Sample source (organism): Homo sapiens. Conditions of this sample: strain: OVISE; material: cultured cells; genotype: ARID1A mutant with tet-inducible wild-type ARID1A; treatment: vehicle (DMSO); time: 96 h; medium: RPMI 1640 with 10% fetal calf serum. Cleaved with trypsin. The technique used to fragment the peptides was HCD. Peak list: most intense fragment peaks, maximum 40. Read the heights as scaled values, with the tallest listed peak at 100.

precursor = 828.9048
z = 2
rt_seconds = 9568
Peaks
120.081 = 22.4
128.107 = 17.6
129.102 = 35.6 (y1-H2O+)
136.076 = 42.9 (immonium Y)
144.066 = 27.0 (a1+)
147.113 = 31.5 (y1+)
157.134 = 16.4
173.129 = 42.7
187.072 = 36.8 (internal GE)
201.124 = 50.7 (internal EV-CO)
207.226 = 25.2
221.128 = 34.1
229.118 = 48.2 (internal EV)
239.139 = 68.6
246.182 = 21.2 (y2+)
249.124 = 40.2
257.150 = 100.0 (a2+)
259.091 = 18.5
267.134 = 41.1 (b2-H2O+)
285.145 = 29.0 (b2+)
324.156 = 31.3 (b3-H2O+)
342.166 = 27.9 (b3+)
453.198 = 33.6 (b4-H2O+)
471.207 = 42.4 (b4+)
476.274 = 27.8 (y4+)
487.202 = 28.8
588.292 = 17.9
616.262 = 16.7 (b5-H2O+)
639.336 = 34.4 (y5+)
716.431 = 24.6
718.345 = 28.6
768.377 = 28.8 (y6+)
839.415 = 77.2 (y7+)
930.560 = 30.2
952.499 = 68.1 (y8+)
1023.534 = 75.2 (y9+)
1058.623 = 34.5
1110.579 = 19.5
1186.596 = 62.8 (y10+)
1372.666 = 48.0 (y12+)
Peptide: (ac)-ELGEYALAEYTEVK
Confidence in the match: 0.99
Alternatives: none
PTMs: acetylation on the N-terminus
Elemental formula: C75H113N15O27
Theoretical neutral mass: 1655.7930 Da
Bonds covered: 11 of 13
Organism: Homo sapiens
Order taken from the database: E1-L2, T11-E12